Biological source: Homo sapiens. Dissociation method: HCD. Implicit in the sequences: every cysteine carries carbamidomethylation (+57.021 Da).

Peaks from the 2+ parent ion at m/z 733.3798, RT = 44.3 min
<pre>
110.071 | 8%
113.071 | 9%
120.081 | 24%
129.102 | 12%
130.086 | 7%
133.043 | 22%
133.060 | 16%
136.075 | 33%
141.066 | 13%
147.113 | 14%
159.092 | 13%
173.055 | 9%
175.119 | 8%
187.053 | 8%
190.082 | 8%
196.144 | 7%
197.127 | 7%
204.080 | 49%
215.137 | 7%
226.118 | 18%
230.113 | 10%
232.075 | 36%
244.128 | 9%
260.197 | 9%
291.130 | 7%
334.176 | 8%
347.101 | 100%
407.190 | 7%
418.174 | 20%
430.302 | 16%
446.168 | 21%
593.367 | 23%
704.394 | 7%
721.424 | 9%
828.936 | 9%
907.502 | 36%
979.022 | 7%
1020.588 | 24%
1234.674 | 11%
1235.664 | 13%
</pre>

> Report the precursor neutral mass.
Mass (neutral) 1464.745 Da, computed as (m/z − 1.00728) × 2.

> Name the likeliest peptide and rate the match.
1. CADVIWQYGLLK (confident, 99%)

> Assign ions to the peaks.
m/z 129.102: y1-H2O
m/z 130.086: y1-NH3
m/z 133.043: a1
m/z 136.075: immonium Y
m/z 147.113: y1
m/z 159.092: immonium W
m/z 204.080: a2
m/z 232.075: b2
m/z 260.197: y2
m/z 334.176: internal YGL
m/z 347.101: b3
m/z 418.174: a4
m/z 430.302: y4
m/z 446.168: b4
m/z 593.367: y5
m/z 704.394: y6-NH3
m/z 721.424: y6
m/z 907.502: y7
m/z 1020.588: y8
m/z 1234.674: y10

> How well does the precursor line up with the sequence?
Since the calculated m/z is 733.3790, the error works out to +1.0 ppm.

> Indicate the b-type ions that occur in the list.
b2, b3 and b4.

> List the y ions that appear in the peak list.
y1, y2, y4, y5, y6, y7, y8 and y10.